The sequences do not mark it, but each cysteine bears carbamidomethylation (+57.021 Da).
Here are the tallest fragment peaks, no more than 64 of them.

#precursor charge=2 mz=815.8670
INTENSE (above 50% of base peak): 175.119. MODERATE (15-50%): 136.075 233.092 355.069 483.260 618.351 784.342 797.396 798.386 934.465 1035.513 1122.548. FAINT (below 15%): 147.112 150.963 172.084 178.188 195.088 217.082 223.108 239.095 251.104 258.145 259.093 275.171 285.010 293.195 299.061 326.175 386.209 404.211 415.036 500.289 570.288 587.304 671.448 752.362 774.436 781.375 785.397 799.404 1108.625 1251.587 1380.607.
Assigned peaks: 147.11 (y1), 275.17 (y2), 404.21 (y3), 618.35 (y5), 774.44 (y7), 934.47 (y8), 1035.51 (y9), 1122.55 (y10), 1251.59 (y11), 251.10 (b2), 258.15 (y2-NH3), 233.09 (b2-H2O), 223.11 (a2), 136.08 (imm(Y))
Call: YSEESTCGVTLEQK (99%)
Chemical formula: C67H107N17O28S | Calculated mass: 1629.7192 Da | Error: +0.1 ppm | Share of listed intensity explained: 37% | Bond coverage: 10 of 13 | Protein match: Non-lysosomal glucosylceramidase (LOC113497787, A0A7E5VY89) | Location: 246-259 | Organism: Trichoplusia ni | Measured neutral mass: 1629.719 Da

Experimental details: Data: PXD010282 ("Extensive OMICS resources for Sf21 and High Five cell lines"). The study covers Spodoptera frugiperda and Trichoplusia ni. Sample conditions: strain: High Five; material: cells; extract: tryptic peptides, high pH reversed-phase prefractionated; method: MaxQuant Andromeda peak list, HCD FTMS. Proteins were cut into peptides with trypsin. Processing: isotope clusters collapsed and converted to charge 1; other peaks left as measured.